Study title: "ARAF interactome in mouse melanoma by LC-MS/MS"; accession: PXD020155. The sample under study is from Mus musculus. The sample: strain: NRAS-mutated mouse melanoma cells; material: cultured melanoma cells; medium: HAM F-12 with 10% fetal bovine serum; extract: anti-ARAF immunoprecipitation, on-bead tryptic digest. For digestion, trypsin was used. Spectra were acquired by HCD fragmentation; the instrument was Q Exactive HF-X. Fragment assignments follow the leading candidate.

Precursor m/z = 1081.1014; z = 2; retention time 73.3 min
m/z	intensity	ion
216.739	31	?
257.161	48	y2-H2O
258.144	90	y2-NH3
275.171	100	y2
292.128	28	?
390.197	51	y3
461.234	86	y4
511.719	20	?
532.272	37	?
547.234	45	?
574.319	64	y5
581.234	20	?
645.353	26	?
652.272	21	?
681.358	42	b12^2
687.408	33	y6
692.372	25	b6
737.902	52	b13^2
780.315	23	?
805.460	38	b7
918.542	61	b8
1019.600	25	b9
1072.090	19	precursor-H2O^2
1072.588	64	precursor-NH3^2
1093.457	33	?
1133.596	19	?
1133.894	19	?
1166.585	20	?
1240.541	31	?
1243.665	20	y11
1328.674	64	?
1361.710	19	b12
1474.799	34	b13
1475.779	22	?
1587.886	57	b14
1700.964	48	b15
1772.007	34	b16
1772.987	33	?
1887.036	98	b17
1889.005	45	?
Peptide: STSRIFLLTNNNLLLADQK
Certainty: 99%
Modifications: none
Elemental formula: C95H161N27O30
Calculated mass: 2160.1903 Da
Intensity explained: 67%
Bond coverage: 10 of 18
Protein match: Unconventional myosin-Ib (Myo1b, P46735)
Position in protein: 974-992
Protein's organism: Mus musculus
Stretches of unproven order: S1-F6, Q18-K19